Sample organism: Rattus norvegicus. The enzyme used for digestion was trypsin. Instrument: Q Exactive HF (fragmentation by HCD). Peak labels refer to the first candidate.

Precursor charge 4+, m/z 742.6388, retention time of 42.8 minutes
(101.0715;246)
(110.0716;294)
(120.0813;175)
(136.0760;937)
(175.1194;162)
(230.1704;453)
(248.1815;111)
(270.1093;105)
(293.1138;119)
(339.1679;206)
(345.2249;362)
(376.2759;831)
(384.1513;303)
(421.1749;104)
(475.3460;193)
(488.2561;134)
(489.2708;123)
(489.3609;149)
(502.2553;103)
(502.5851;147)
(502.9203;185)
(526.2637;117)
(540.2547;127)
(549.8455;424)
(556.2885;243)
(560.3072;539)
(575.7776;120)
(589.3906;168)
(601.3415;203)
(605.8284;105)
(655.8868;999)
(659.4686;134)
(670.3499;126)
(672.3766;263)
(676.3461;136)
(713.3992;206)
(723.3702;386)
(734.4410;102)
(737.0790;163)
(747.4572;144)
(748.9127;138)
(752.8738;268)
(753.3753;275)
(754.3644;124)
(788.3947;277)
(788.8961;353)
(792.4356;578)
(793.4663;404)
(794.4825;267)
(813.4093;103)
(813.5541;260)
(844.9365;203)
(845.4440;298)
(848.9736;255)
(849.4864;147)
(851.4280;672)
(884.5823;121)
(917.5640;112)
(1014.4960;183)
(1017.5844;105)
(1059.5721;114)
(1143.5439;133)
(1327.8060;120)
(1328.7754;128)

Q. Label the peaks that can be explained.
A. 101.07 (imm Q), 136.08 (imm Y), 175.12 (y1), 230.17 (tag ion), 345.22 (y3), 421.17 (internal-QYE), 489.27 (b2), 549.85 (y8++), 560.31 (b3), 655.89 (y10++), 713.40 (y11++), 723.37 (b4), 748.91 (y12++), 792.44 (y13++), 848.97 (y14++), 851.43 (b5), 1014.50 (b6), 1143.54 (b7)

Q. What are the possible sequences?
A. (+229.16)-MQAYQYEQISADPDK(+229.16)PLADGIR
Match confidence: high

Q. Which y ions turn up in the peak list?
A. y1, y3, y8, y10, y11, y12, y13 and y14.